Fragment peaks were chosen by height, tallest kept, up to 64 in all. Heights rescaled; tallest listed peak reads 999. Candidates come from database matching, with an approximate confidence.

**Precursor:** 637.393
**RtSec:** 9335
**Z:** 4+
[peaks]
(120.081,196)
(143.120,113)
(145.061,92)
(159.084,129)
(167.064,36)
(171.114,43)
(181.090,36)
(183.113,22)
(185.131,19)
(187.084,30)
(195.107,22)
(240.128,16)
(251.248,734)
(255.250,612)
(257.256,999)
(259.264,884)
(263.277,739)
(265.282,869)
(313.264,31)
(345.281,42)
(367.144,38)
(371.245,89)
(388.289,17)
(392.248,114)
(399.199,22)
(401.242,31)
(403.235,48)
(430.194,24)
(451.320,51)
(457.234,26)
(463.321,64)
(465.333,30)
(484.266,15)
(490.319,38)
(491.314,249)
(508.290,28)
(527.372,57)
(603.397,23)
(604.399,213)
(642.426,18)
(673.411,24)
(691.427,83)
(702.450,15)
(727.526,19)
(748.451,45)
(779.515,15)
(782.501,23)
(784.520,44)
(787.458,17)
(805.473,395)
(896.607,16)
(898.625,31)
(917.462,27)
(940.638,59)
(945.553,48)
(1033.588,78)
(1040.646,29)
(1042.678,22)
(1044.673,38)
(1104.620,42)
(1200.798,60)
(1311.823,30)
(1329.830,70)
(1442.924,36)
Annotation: y1+ +K(+304.21) (451.320), y3+ +GK(+304.21) (940.638), y4++ +I (527.372), y5+ +F (1200.798), y6+ +E (1329.830), y7+ +L (1442.924), b1+ +(+304.21)-S (392.248), b2+ +V (491.314), b3+ +L (604.399), b4+ +S (691.427), b5+ +G (748.451), b6+ +G (805.473), b8+ +LD (1033.588), b9+ +A (1104.620), y6-H2O+ (1311.823), b6-H2O+ (787.458), a2+ (463.321), imm(F) (120.081)
Potential peptides: {"(+304.21)-SVLSGGLDALEFIGK(+304.21)K(+304.21)": 0.50, "(+304.21)-SVISGGLDALEFIGK(+304.21)K(+304.21)": 0.50}

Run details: The sample was obtained from Cricetulus griseus. The sample was digested using trypsin. Mass spectrometer used: timsTOF Pro.